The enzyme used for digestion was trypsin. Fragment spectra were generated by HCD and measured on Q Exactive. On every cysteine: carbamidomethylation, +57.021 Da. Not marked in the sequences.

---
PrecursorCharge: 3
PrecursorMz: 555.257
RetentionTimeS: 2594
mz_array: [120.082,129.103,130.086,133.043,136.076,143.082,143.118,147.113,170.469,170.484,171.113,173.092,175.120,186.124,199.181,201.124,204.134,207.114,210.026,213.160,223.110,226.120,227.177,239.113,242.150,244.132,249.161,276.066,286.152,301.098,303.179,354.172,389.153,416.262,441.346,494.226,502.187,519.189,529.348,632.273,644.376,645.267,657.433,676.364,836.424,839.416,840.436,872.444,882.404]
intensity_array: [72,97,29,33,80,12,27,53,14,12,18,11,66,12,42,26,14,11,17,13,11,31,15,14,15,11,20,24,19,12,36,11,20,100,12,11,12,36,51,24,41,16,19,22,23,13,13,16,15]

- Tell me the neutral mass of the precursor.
  Result 1662.749 Da; calc: (m/z − 1.00728) × 3.

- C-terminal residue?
  Arginine [R].

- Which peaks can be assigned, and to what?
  {"y1": 175.12, "y2": 303.18, "y3": 416.26, "y4": 529.35, "y5": 644.38, "b2": 244.13, "b4": 519.19, "b5": 632.27, "y2-NH3": 286.15, "b2-H2O": 226.12, "b8-NH3++": 502.19, "internal CDI": 389.15, "immonium C(cam)": 133.04}

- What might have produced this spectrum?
  DKCDICNNDIIQR [secure]

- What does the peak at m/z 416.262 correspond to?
  The peak at m/z 416.262 comes from y3, that is, the last 3 residues (IQR), charge 1+.

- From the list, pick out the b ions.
  b2, b4 and b5.